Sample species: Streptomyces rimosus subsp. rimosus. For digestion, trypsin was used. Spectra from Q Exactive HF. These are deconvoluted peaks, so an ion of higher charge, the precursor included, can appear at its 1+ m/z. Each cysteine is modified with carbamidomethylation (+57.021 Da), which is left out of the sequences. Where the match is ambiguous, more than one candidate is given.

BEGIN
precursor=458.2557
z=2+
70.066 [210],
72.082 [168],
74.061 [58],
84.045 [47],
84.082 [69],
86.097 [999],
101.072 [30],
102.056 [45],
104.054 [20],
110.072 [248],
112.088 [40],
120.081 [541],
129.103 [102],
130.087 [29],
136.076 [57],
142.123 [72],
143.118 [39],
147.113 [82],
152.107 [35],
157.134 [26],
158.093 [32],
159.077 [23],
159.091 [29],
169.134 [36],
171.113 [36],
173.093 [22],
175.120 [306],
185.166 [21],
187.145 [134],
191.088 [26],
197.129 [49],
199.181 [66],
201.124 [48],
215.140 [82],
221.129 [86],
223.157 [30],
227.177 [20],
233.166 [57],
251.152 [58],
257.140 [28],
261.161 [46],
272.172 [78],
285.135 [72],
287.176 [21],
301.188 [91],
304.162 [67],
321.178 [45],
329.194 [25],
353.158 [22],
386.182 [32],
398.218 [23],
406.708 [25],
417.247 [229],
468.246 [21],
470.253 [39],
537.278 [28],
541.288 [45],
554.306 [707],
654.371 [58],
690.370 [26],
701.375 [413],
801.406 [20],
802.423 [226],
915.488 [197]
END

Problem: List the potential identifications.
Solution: LTFHIER, very strong

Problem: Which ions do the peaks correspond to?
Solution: 86.097 (imm(L/I)), 554.306 (y4), 120.081 (imm(F)), 701.375 (y5), 175.120 (y1), 110.072 (imm(H)), 417.247 (y3), 802.423 (y6), 187.145 (a2), 215.140 (b2), 285.135 (int. FH), 304.162 (y2), 251.152 (int. HI), 74.061 (imm(T)), 197.129 (b2-H2O), 84.045 (imm(E-H2O)), 102.056 (imm(E)), 112.088 (imm(R-NH3)), 158.093 (y1-NH3), 386.182 (int. TFH), 223.157 (int. HI-CO), 537.278 (y4-NH3), 257.140 (int. FH-CO), 398.218 (int. FHI)